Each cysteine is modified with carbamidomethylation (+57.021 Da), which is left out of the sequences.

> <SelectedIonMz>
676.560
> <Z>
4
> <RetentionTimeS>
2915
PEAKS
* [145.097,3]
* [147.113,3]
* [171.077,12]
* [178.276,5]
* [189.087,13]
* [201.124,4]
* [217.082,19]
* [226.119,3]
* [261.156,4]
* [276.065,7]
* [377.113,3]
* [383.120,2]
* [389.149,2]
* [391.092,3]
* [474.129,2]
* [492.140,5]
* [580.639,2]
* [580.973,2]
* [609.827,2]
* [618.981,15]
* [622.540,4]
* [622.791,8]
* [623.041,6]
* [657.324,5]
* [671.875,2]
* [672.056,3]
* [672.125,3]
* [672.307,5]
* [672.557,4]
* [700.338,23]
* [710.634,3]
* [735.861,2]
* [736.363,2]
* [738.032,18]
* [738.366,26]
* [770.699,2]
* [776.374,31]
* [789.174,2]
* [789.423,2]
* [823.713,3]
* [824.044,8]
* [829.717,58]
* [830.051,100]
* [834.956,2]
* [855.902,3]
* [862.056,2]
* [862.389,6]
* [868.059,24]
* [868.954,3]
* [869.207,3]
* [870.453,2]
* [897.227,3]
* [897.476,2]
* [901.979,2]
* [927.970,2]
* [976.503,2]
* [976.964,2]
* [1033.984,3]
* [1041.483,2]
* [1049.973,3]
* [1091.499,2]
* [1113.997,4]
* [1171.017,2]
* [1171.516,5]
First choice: TDCDIEDDRLAAMFREFTQQNK
Posterior probability: 99%
Modified residues: only the fixed ones
Chemical formula: C112H175N33O41S2
Calculated mass: 2702.2065 Da
Cleavages seen: 11 of 21
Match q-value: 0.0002
Protein's organism: Homo sapiens
Order not fixed by the main ion series: I5-E6, R9-L10, A12-Q20
Peak assignments:
y1	147.113
a2	189.087
b2	217.082
y2	261.156
int. DC	276.065
b3	377.113
int. CDI	389.149
int. DCD	391.092
b4-H2O	474.129
b4	492.140
y14³⁺	580.639
y14³⁺ iso1	580.973
y15³⁺	618.981
y20⁴⁺	622.540
y20⁴⁺ iso1	622.791
y20⁴⁺ iso2	623.041
y16³⁺	657.324
precursor-H2O⁴⁺	672.056
precursor-NH3⁴⁺	672.307
precursor-NH3⁴⁺ iso1	672.557
y11²⁺	700.338
y12²⁺	735.861
y12²⁺ iso1	736.363
y18³⁺	738.032
y18³⁺ iso1	738.366
y19³⁺	776.374
y20³⁺	829.717
y20³⁺ iso1	830.051
y21³⁺	868.059
y14²⁺	870.453
y15²⁺	927.970
y16-NH3²⁺	976.964
y17-NH3²⁺	1041.483

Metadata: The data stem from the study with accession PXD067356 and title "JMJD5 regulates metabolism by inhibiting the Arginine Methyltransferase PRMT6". Species in the dataset: Homo sapiens and Mus musculus. The sample was digested using trypsin. Fragmentation was carried out by HCD, with Orbitrap Fusion Lumos as the instrument.